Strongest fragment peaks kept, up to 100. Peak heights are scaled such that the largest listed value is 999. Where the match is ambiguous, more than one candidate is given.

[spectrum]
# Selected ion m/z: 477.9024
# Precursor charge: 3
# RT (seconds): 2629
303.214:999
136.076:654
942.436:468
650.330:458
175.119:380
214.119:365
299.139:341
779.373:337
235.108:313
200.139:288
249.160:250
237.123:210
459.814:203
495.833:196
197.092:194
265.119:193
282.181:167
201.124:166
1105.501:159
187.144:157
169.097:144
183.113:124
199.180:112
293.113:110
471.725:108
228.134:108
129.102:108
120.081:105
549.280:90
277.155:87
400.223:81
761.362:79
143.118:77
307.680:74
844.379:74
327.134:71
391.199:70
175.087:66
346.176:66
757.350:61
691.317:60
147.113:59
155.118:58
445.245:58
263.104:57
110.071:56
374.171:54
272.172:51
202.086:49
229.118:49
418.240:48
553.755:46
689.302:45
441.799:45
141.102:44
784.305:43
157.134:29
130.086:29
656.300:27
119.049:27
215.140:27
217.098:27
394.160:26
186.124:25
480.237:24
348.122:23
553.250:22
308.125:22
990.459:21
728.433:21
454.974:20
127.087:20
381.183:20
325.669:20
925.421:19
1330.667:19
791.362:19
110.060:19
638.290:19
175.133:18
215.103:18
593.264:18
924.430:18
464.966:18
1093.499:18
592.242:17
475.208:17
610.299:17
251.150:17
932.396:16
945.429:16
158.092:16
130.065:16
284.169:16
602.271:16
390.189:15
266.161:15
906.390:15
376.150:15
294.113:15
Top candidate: VNIYYETMDKR
Confidence in the match: 99%
Modifications: none
Chemical formula: C63H98N16O20S
Theoretical neutral mass: 1430.6864 Da
Precursor mass error: -0.7 ppm
Intensity explained: 61%
Cleavages seen: 9 of 10
Protein: NTF2-related export protein 2 (NXT2, Q9NPJ8)
Residues: 22-32
Protein's organism: Homo sapiens
Neutral mass: 1430.685 Da
Assignments: 175.119 y1 | 303.214 y2 | 418.240 y3 | 549.280 y4 | 650.330 y5 | 325.669 y5(2+) | 779.373 y6 | 390.189 y6(2+) | 942.436 y7 | 471.725 y7(2+) | 1105.501 y8 | 553.250 y8(2+) | 214.119 b2 | 158.092 y1-17 | 761.362 y6-18 | 381.183 y6-18(2+) | 924.430 y7-18 | 197.092 b2-17 | 186.124 a2 | 200.139 internal NI-28 | 228.134 internal NI | 249.160 internal IY-28 | 265.119 internal YE-28 | 277.155 internal IY | 293.113 internal YE | 299.139 internal YY-28 | 327.134 internal YY | 348.122 internal TMD | 376.150 internal YET-18 | 391.199 internal NIY | 394.160 internal YET | 136.076 imm. Y

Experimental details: The specimen is from Homo sapiens. Peptide fragmentation: HCD.